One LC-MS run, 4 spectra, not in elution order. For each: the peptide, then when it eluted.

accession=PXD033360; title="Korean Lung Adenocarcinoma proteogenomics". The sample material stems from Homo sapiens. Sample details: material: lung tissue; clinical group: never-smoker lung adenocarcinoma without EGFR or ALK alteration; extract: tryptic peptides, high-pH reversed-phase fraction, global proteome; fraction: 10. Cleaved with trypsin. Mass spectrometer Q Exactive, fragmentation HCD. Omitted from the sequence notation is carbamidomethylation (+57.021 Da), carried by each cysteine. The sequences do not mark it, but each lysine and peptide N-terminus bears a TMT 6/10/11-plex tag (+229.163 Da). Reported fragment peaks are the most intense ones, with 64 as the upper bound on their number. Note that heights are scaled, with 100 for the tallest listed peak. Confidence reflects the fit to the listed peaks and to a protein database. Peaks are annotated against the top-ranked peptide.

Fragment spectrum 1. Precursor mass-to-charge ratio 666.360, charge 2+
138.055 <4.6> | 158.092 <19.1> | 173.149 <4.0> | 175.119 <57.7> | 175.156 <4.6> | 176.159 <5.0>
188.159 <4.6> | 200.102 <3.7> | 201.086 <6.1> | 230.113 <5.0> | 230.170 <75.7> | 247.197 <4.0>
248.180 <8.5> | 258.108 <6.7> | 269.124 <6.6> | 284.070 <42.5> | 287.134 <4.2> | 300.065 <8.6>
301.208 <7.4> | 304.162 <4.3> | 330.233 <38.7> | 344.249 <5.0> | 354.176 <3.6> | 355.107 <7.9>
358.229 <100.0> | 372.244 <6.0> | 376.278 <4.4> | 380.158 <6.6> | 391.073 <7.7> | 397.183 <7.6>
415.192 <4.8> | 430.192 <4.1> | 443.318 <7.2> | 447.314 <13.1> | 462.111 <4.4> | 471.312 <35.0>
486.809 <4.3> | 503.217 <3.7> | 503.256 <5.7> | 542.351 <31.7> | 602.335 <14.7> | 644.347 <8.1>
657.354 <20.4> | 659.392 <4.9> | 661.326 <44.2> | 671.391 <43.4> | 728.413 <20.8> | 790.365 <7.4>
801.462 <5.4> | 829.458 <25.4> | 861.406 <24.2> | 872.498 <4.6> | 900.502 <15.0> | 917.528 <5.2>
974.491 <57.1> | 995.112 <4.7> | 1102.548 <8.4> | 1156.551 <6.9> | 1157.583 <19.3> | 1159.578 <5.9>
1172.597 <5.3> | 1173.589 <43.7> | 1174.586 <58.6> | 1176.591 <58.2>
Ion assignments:
175.12  y1 +R
304.16  y2 +Q(+0.98)
503.26  y4 +AQ
661.33  y6 +GT
790.37  y7 +E
861.41  y8 +A
974.49  y9 +L
358.23  b1 +Q
471.31  b2 +L
542.35  b3 +A
671.39  b4 +E
728.41  b5 +G
829.46  b6 +T
900.50  b7 +A
158.09  y1-NH3
287.13  y2-NH3
415.19  y3-NH3
330.23  a1
443.32  a2
801.46  a6
872.50  a7
657.35  p-H2O 2+
200.10  int. AQ
201.09  int. AE
230.11  int. GTA
258.11  int. QQ(+0.98)
430.19  int. TAQQ(+0.98)
230.17  whole tag
Candidates:
1. QLAEGTAQQ(+0.98)R 0.99
Retention time: 78.7 min

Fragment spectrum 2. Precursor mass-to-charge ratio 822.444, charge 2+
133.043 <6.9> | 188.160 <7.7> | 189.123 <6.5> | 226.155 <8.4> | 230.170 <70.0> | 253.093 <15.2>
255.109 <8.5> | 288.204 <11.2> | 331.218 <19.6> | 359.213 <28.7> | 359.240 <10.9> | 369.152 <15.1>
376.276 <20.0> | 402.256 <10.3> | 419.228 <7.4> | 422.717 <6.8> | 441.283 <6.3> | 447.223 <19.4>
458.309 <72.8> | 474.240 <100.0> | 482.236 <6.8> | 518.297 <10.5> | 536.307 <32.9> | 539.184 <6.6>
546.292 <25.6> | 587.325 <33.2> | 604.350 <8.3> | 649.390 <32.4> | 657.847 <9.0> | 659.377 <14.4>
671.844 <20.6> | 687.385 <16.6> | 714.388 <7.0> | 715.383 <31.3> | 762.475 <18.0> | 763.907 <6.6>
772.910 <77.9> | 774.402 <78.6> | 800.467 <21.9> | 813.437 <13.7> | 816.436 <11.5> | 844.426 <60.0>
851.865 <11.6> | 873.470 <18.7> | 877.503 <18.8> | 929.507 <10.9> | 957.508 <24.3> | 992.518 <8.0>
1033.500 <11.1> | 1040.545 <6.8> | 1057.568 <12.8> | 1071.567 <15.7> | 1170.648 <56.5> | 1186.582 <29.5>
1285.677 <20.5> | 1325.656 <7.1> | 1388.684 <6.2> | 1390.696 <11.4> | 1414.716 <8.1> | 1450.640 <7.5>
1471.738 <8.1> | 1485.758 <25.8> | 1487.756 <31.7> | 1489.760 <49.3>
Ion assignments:
189.12  y2 +AV
458.31  y4 +RL
687.39  y6 +ND
800.47  y7 +L
929.51  y8 +E
1057.57  y9 +Q
1170.65  y10 +L
1285.68  y11 +D
359.21  b1 +E
474.24  b2 +D
587.33  b3 +L
715.38  b4 +Q
844.43  b5 +E
957.51  b6 +L
1186.58  b8 +ND
671.84  b9 2+ +R
763.91  b11 2+ +LA
441.28  y4-NH3
1040.55  y9-NH3
1325.66  b9-NH3
331.22  a1
816.44  a5
813.44  p-H2O 2+
230.17  whole tag
Candidates:
1. EDLQELNDRLAV 0.99
Retention time: 145.5 min

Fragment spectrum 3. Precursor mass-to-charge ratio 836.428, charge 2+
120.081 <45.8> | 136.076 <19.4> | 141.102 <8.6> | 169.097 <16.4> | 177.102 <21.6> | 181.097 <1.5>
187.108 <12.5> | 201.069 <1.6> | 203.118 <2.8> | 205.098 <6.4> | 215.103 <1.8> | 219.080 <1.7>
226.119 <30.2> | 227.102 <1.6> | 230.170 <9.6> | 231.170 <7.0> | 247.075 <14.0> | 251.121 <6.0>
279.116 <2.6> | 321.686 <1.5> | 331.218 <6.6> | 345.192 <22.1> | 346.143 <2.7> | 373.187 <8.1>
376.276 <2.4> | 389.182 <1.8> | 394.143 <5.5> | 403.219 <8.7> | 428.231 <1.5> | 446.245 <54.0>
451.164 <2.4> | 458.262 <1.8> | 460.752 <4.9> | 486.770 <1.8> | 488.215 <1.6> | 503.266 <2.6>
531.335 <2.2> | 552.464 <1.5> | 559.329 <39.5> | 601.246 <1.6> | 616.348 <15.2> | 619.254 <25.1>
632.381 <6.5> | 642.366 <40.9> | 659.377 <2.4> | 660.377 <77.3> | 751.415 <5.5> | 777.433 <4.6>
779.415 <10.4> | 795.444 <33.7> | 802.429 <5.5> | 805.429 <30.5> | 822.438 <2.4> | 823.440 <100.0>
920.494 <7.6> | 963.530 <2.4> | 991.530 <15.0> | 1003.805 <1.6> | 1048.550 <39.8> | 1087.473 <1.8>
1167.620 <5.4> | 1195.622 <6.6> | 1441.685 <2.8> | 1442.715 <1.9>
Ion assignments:
231.17  y2 +VI
331.22  b1 +T
446.25  b2 +D
559.33  b3 +I
660.38  b4 +T
823.44  b5 +Y
920.49  b6 +P
991.53  b7 +A
1048.55  b8 +G
1195.62  b9 +F
1441.69  b11 +MD
428.23  b2-H2O
642.37  b4-H2O
805.43  b5-H2O
531.34  a3
632.38  a4
795.44  a5
963.53  a7
1167.62  a9
141.10  int. PA-CO
169.10  int. PA
177.10  int. GF-CO
187.11  int. DV-CO
205.10  int. GF
215.10  int. DV
219.08  int. MD-CO
226.12  int. PAG
247.08  int. MD
251.12  int. FM-CO
279.12  int. FM
346.14  int. MDV
373.19  int. PAGF
389.18  int. YPAG
394.14  int. FMD
451.16  int. GFMD
619.25  int. PAGFMD
120.08  imm(F)
136.08  imm(Y)
230.17  whole tag
Candidates:
1. TDITYPAGFMDVI 0.99
Retention time: 175.7 min

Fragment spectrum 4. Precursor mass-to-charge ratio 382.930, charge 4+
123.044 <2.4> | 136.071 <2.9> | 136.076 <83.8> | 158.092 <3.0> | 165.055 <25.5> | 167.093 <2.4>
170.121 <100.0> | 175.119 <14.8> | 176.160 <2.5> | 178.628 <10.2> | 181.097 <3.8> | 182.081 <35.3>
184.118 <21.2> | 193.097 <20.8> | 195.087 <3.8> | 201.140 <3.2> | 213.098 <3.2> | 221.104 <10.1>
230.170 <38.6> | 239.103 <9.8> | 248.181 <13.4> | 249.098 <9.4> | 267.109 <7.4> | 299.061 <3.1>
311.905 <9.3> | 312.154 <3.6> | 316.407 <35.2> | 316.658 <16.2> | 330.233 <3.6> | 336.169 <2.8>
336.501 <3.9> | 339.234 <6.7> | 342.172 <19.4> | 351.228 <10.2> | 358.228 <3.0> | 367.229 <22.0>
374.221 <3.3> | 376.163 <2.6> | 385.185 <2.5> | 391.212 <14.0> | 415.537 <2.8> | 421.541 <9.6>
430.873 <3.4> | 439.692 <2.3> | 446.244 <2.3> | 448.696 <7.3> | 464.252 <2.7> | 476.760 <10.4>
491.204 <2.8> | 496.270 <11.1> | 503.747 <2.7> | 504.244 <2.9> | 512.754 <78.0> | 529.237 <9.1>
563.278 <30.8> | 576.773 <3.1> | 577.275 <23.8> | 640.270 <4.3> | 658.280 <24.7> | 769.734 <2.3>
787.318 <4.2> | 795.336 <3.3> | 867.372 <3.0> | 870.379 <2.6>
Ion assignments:
182.08  y1 +Y
239.10  y2 +G
376.16  y3 +H
367.23  b1 +H
184.12  b1 2+
496.27  b2 +E
391.21  b4 2+ +ER
512.75  b6 2+ +QD
342.17  b6 3+
577.28  b7 2+ +E
385.19  b7 3+
430.87  b8 3+ +H
503.75  b6-H2O 2+
504.24  b6-NH3 2+
339.23  a1
167.09  int. HG-CO
195.09  int. HG
249.10  int. EH-H2O
267.11  int. EH
529.24  int. ERQD
136.08  imm(Y)
230.17  whole tag
Candidates:
1. HEERQDEHGY 0.99
Retention time: 52.2 min